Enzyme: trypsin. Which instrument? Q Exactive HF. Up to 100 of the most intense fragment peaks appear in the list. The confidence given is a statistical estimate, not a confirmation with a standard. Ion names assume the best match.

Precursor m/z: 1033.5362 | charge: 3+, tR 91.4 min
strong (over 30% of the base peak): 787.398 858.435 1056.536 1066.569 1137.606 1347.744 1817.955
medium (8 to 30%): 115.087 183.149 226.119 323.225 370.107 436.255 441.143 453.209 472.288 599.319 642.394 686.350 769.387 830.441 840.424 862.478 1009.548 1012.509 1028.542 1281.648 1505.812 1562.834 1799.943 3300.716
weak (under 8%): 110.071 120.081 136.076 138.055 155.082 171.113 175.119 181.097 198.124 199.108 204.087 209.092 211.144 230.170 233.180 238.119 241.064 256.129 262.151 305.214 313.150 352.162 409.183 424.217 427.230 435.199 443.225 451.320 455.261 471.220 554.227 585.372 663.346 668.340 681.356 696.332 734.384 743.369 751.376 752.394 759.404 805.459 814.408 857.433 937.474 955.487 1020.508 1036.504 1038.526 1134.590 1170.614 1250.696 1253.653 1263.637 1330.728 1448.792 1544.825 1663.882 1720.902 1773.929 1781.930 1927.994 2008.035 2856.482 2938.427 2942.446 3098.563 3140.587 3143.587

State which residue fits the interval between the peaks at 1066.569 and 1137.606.
The two peaks differ by 71.037; this matches alanine (A), residue mass 71.037.

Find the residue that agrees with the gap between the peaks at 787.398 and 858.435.
The difference is 71.037, which corresponds to alanine (A), residue mass 71.037.

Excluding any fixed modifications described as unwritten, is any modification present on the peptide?
Yes. Modification list: a TMTpro tag on the N-terminus.

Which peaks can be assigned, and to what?
120.081 is imm. F | 136.076 is imm. Y | 155.082 is internal-PG | 171.113 is internal-GL | 175.119 is y(1)+ | 181.097 is internal-PT-H2O | 183.149 is internal-PL-CO | 198.124 is internal-PQ-CO | 199.108 is internal-PT | 211.144 is internal-PL | 226.119 is internal-PQ | 238.119 is internal-PGT-H2O | 256.129 is internal-PGT | 262.151 is y(2)+ | 305.214 is tag ion | 313.150 is internal-PGTG | 424.217 is internal-PTPQ | 436.255 is b(1)+ | 455.261 is y(4)-NH3+ | 471.220 is internal-PGTGGT | 472.288 is y(4)+ | 585.372 is y(5)+ | 599.319 is b(2)+ | 642.394 is y(6)+ | 668.340 is b(3)-H2O+ | 686.350 is b(3)+ | 759.404 is a(4)+ | 769.387 is b(4)-H2O+ | 787.398 is b(4)+ | 805.459 is y(7)+ | 830.441 is a(5)+ | 840.424 is b(5)-H2O+ | 858.435 is b(5)+ | 862.478 is y(8)+ | 937.474 is b(6)-H2O+ | 955.487 is b(6)+ | 1009.548 is y(9)+ | 1028.542 is a(7)+ | 1038.526 is b(7)-H2O+ | 1056.536 is b(7)+ | 1066.569 is y(10)+ | 1137.606 is y(11)+ | 1250.696 is y(12)+ | 1253.653 is a(9)+ | 1263.637 is b(9)-H2O+ | 1281.648 is b(9)+ | 1330.728 is y(13)-NH3+ | 1347.744 is y(13)+ | 1448.792 is y(14)+ | 1505.812 is y(15)+ | 1544.825 is y(16)-H2O+ | 1562.834 is y(16)+ | 1663.882 is y(17)+ | 1720.902 is y(18)+ | 1799.943 is y(19)-H2O+ | 1817.955 is y(19)+ | 1927.994 is y(20)-H2O+

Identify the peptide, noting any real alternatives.
1. [TMTpro]-MYSTAPTPQPGTGGTPLAGFGYGLPISR (99%)